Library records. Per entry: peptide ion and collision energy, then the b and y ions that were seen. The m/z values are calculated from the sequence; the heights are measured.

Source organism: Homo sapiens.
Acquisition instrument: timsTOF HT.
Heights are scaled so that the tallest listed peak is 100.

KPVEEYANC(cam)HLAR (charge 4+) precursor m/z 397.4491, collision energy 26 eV
> 325.223:27 b3
> 385.690:70 y6²⁺
> 421.208:69 y7²⁺
> 454.266:42 b4
> 466.230:35 b8²⁺
> 496.299:100 y4
> 583.309:30 b5
> 656.330:73 y5
> 770.373:23 y6
> 841.410:46 y7

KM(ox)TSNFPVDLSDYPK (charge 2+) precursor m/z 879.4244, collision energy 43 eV
> 244.166:36 y2
> 276.138:83 b2
> 407.229:55 y3
> 464.217:48 b4
> 522.256:100 y4
> 578.260:41 b5
> 609.288:64 y5
> 722.372:29 y6
> 725.329:65 b6
> 822.381:38 b7
> 837.399:49 y7
> 921.450:35 b8
> 936.467:64 y8
> 1033.520:37 y9
> 1036.477:45 b9
> 1180.589:36 y10
> 1294.631:37 y11
> 1351.620:34 b12
> 1381.663:40 y12
> 1482.711:34 y13
> 1514.683:27 b13

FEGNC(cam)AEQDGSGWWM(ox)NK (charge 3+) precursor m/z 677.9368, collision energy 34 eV
> 390.679:99 y5²⁺
> 408.191:97 y3
> 448.183:82 b4
> 594.270:51 y4
> 608.213:49 b5
> 679.250:67 b6
> 808.293:46 b7
> 837.371:76 y6
> 981.425:100 y8
> 1353.553:51 y11

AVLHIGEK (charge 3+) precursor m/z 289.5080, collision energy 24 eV
> 276.155:40 y2
> 333.177:90 y3
> 446.261:49 y4
> 583.320:100 y5
> 696.404:75 y6

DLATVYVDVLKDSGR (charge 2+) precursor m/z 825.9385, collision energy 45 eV
> 229.118:23 b2
> 232.140:13 y2
> 300.155:45 b3
> 319.172:23 y3
> 401.203:25 b4
> 434.199:80 y4
> 500.271:32 b5
> 562.294:19 y5
> 663.335:15 b6
> 675.378:36 y6
> 762.403:13 b7
> 774.447:40 y7
> 877.430:6 b8
> 889.474:58 y8
> 976.499:7 b9
> 988.542:28 y9
> 1089.583:5 b10
> 1151.605:100 y10
> 1250.674:16 y11
> 1332.705:9 b12
> 1351.722:21 y12
> 1419.737:5 b13
> 1422.759:7 y13

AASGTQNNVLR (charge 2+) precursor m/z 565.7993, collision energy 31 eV
> 230.114:17 b3
> 288.203:59 y2
> 387.271:41 y3
> 501.314:29 y4
> 615.357:90 y5
> 630.284:41 b7
> 743.416:74 y6
> 844.464:47 y7
> 901.485:100 y8
> 988.517:52 y9
> 1059.554:19 y10